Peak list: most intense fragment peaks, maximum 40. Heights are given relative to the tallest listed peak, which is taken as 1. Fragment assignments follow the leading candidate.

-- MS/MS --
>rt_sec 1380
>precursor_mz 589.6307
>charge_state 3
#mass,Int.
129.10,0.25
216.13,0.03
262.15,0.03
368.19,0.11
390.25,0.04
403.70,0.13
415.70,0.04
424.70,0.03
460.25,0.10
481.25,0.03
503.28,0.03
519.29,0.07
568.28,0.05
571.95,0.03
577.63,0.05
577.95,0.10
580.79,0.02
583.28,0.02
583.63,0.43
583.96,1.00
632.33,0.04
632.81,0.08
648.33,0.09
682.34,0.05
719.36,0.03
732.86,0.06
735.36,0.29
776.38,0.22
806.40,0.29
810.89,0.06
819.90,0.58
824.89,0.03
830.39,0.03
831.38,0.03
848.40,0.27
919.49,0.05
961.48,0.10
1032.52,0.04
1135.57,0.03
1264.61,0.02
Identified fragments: y(2) 262.15; y(3) 390.25; y(4) 519.29; y(5) 648.33; y(6) 735.36; y(6)++ 368.19; y(7) 806.40; y(7)++ 403.70; y(8) 919.49; y(8)++ 460.25; y(10) 1135.57; y(10)++ 568.28; y(11) 1264.61; y(11)++ 632.81; y(12)++ 682.34; y(13)++ 732.86; y(14)++ 776.38; y(15)++ 819.90; b(2) 216.13; b(5) 503.28; b(6) 632.33; b(7) 719.36; b(8) 848.40; b(8)++ 424.70; b(9) 961.48; b(9)++ 481.25; b(10) 1032.52; y(15)-H2O++ 810.89; b(8)-H2O 830.39; b(8)-NH3 831.38; b(8)-H2O++ 415.70; p-H2O+++ 583.63; p-NH3+++ 583.96
Rank 1: KSSTVESEIASEEKSR - very strong, 99%
Explained intensity: 90%; Measured neutral mass: 1765.870 Da

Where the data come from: Sample conditions: run type: standard. Fragmentation method: HCD. Material: synthetic peptides.